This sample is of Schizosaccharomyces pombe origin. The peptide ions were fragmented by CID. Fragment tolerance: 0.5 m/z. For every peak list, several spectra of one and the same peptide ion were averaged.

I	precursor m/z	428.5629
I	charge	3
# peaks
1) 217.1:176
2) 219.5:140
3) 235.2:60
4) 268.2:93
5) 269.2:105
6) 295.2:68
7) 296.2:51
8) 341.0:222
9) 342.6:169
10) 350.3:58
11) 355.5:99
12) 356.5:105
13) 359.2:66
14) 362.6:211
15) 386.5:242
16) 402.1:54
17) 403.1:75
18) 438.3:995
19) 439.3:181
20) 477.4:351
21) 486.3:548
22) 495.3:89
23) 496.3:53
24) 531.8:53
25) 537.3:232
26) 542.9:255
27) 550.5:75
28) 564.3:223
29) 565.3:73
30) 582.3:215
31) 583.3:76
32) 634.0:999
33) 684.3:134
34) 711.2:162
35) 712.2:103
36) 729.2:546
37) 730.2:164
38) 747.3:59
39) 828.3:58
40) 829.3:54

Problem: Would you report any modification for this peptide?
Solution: The answer is no.

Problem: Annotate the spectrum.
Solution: y3 +HGK 341.0 | y4 +P 438.3 | y4++ 219.5 | y5 +V 537.3 | y5++ 269.2 | y6 +F 684.3 | y6++ 342.6 | y7++ +S 386.5 | y9++ +EA 486.3 | y10++ +I 542.9 | b7 747.3 | y9-H2O++ 477.4 | b3-H2O 295.2 | b5-H2O 495.3 | b6-H2O 582.3 | b8-H2O 828.3 | b10-H2O++ 531.8 | y4 isotope 439.3 | b6-H2O isotope 583.3

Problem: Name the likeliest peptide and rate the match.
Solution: QAIEASFVPHGK (firm, 99%)

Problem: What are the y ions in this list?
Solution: y3, y4, y5, y6, y7, y9 and y10.

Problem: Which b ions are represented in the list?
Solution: b7.

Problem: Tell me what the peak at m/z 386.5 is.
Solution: Ion: y7++. m/z: 386.5. Corresponds to the last 7 residues (SFVPHGK), charge 2+.

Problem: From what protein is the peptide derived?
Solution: Zuotin (zuo1, Q9Y7I8), residues 16 to 27.